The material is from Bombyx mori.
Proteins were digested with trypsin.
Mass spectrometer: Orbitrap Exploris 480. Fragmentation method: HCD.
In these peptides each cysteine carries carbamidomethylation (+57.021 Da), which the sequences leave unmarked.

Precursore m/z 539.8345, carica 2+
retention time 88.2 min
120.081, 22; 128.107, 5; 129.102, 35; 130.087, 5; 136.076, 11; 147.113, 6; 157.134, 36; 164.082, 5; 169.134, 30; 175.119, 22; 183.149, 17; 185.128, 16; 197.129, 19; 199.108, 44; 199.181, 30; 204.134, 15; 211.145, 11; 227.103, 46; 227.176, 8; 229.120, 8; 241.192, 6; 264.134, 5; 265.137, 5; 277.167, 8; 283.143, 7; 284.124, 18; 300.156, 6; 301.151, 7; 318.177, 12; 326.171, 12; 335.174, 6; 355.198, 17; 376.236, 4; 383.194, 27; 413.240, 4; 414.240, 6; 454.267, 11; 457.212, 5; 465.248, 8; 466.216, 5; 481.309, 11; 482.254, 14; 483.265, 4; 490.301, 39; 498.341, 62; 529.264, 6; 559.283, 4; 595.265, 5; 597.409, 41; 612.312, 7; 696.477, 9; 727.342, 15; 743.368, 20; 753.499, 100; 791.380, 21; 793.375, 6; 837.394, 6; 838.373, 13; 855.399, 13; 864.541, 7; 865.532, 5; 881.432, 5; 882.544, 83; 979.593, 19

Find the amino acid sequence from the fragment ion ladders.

Precursor m/z 539.8345 at 2+ works out to 1077.654 Da neutral mass.

The y series is read from the C-terminus and starts from water plus a proton (19.018):
y1 175.119: +156.101 = R
y(n) 498.341: +323.222 = a gap of unknown composition
y(n) 597.409: +99.068 = V
y(n) 696.477: +99.068 = V
y(n) 753.499: +57.022 = G
y(n) 882.544: +129.045 = E
y(n) 979.593: +97.049 = P
Taking the last y ion from MH+ leaves 99.07 = V

Reading the b ions from the N-terminus, with a proton (1.007) as the start:
b2 197.129: +196.122 = a gap, perhaps P + V
b3 326.171: +129.042 = E
b4 383.194: +57.023 = G

Partial sequence: VPEGVV[323.222]R.

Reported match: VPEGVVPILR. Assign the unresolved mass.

PIL accounts for the 323.222 gap (calc. 323.221).
Calculated mass 1077.655 Da; observed 1077.654 Da.

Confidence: confident, 99%
Identified fragments: 753.499 y7 | 882.544 y8 | 498.341 y4 | 227.103 int PE | 199.108 int PE-28 | 597.409 y5 | 490.301 y9(2+) | 199.181 int IL-28 | 169.134 a2 | 383.194 b4 | 175.119 y1 | 197.129 b2 | 979.593 y9 | 284.124 int PEG | 183.149 int PI-28 | 355.198 a4 | 326.171 b3 | 481.309 y4-17 | 211.145 int PI | 696.477 y6 | 227.176 int IL